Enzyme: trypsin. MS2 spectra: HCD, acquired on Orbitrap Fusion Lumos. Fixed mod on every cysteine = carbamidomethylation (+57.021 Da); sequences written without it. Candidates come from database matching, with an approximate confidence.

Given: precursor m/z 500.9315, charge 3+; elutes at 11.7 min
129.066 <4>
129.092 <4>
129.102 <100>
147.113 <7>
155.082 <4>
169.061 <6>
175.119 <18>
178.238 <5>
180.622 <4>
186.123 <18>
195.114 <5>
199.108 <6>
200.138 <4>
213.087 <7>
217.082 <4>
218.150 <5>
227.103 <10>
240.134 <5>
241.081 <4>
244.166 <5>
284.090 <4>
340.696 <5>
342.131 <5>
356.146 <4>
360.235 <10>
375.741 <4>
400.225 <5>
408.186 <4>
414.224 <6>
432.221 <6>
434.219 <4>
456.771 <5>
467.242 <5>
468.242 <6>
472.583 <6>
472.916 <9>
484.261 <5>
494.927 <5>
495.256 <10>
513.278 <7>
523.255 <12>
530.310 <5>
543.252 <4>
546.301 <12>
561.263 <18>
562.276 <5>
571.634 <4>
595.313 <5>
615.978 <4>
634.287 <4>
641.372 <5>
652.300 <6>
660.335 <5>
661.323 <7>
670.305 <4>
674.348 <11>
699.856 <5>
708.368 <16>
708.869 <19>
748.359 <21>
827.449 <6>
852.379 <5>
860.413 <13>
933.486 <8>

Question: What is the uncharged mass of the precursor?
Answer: It is 1499.773 Da, since (m/z − 1.00728) × 3 gives that value.

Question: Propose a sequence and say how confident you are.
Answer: IRNEKGEIEQER
Confidence: near certain, 99%

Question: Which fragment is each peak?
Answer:
mz,ion
175.119,y1
340.696,b6-H2O 2+
414.224,b7 2+
432.221,y3
494.927,prec-H2O 3+
495.256,prec-NH3 3+
513.278,b4
543.252,y4-H2O
561.263,y4
641.372,b5
674.348,y5
827.449,b7
860.413,y7

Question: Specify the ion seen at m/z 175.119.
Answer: For m/z 175.119, the assignment is y1: the last residue (R), charge 1+.

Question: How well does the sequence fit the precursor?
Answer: With a calculated m/z of 500.9303, the error comes to +2.3 ppm.